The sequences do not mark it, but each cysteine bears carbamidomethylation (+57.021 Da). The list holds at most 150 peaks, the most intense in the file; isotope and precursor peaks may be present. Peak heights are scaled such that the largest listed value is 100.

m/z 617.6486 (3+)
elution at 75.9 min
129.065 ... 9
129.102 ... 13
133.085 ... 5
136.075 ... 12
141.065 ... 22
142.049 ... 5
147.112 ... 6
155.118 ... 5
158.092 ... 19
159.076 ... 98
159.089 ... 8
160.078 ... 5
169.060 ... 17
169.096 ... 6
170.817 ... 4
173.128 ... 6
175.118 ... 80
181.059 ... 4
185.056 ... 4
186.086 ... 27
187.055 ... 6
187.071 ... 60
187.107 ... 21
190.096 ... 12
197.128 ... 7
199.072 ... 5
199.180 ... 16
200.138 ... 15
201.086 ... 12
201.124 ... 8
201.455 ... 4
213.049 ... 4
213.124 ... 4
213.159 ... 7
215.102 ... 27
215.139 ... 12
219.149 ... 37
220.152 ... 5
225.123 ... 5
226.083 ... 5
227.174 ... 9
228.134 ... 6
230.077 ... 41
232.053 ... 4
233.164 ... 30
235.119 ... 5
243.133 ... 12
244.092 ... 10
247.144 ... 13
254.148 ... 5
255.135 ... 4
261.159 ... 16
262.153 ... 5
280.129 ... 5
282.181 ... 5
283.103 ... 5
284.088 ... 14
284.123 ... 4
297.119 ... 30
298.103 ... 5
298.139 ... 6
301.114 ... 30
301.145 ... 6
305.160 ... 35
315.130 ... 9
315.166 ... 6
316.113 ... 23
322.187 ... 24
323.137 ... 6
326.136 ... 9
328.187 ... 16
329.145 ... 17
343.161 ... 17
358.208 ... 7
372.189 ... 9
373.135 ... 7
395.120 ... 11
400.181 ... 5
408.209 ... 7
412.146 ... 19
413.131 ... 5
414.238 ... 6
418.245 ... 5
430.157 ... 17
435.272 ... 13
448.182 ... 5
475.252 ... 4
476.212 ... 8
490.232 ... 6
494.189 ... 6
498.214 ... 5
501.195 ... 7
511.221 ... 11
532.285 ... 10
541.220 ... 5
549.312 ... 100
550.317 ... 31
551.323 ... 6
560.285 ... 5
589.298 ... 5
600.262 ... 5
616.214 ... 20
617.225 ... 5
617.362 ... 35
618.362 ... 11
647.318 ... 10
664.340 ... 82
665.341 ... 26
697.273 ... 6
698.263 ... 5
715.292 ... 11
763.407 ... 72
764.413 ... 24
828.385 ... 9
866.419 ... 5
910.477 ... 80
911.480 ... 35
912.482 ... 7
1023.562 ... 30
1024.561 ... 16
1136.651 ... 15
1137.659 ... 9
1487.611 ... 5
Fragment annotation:
y(1) +R 175.12
y(2) +F 322.19
y(3) +I 435.27
y(4) +N 549.31
y(5) +D 664.34
y(6) +V 763.41
y(7) +F 910.48
y(8) +L 1023.56
y(9) +L 1136.65
b(2) +DA 187.07
b(3) +E 316.11
b(4) +G 373.14
b(5) +Q 501.20
b(7) +DV 715.29
y(1)-NH3 158.09
y(2)-NH3 305.16
y(3)-NH3 418.25
y(4)-NH3 532.29
y(5)-NH3 647.32
b(2)-H2O 169.06
b(3)-H2O 298.10
b(7)-H2O 697.27
b(7)-NH3 698.26
a(2) 159.08
GQ internal 186.09
DV-CO internal 187.11
LL-CO internal 199.18
NI-CO internal 200.14
AE internal 201.09
VL internal 213.16
DV internal 215.10
FV-CO internal 219.15
LL internal 227.17
NI internal 228.13
DN internal 230.08
LF-CO internal 233.16
QD internal 244.09
FV internal 247.14
LF internal 261.16
EGQ-H2O internal 297.12
GQD internal 301.11
EGQ internal 315.13
DVL internal 328.19
VDN internal 329.15
QDV internal 343.16
GQDV internal 400.18
EGQD internal 430.16
LFVD internal 475.25
FVDN internal 476.21
DNIF internal 490.23
a(2) M+1 160.08
FV-CO internal M+1 220.15
y(4) M+1 550.32
y(4) M+2 551.32
y(5) M+1 665.34
y(6) M+1 764.41
y(7) M+1 911.48
y(7) M+2 912.48
y(8) M+1 1024.56
y(9) M+1 1137.66
Call: DAEGQDVLLFVDNIFR
Posterior probability: 0.99
Theoretical neutral mass: 1849.9210 Da | Cleavages seen: 13 of 15 | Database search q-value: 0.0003 | Measured neutral mass: 1849.924 Da

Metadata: The protease here was trypsin. For these spectra the fragmentation method was HCD.